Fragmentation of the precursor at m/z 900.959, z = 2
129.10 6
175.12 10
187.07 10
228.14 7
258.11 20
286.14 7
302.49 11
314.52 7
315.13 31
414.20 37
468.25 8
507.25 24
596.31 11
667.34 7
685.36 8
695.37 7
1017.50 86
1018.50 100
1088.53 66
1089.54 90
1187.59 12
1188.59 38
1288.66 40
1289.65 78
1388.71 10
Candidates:
* VGEQVTVAPLANDTSSGR, probability 0.90
PTMs: none
Formula: C74H125N23O29
Theoretical neutral mass: 1799.9014 Da
Bond coverage: 8 of 17
Neutral mass: 1799.903 Da
Order taken from the database: V1-E3, P9-D13, T14-G17
Annotated peaks: a2 = 129.10, y1 = 175.12, int GE = 187.07, int QV = 228.14, int EQ = 258.11, b3 = 286.14, int GEQ = 315.13, b4 = 414.20, y5 = 507.25, b6-H2O = 596.31, y14-H2O 2+ = 685.36, b7-H2O = 695.37, y10 = 1017.50, y10 13C = 1018.50, y11 = 1088.53, y12 = 1187.59, y13 = 1288.66

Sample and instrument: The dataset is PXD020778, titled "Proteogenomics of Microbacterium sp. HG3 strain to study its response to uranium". Source species: Microbacterium sp. Recorded for this sample: strain: HG3. Proteins were digested with trypsin. Acquired on Q Exactive HF.